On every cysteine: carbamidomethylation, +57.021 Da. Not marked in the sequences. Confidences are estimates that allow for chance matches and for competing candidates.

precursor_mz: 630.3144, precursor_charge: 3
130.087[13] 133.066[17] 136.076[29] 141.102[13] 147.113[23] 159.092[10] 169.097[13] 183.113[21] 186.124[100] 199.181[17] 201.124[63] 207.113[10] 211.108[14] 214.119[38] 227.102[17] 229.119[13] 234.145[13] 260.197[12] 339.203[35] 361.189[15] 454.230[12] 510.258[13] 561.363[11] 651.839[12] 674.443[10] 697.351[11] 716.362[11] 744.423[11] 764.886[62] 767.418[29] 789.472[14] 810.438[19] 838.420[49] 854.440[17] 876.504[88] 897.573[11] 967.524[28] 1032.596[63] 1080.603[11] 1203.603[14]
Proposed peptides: {"NVFPEVSDHDVNIYLK": "fairly confident"}
PTMs: none; Elemental formula: C86H129N21O27; Theoretical neutral mass: 1887.9367 Da; Matched intensity: 40%; Taxon: Saccharomyces cerevisiae; Measured neutral mass: 1887.921 Da; Residues the ladder does not order: N1-V2, S7-Y14
Peak assignments: 147.11 [y1 +K] | 260.20 [y2 +L] | 1203.60 [y10] | 651.84 [y11++ +V] | 716.36 [y12++ +E] | 764.89 [y13++ +P] | 510.26 [y13+++] | 838.42 [y14++ +F] | 214.12 [b2 +NV] | 361.19 [b3 +F] | 130.09 [y1-NH3] | 186.12 [a2] | 136.08 [immonium Y]

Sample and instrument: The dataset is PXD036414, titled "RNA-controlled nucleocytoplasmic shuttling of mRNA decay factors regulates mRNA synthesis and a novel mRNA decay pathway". Species: Saccharomyces cerevisiae. Experimental condition: treatment: anti-FLAG pull-down (bait Xrn1-FLAG); extract: SDS-PAGE in-gel tryptic digest. Cleavage enzyme: trypsin. Peptides were fragmented with HCD and the spectra were recorded on Q Exactive.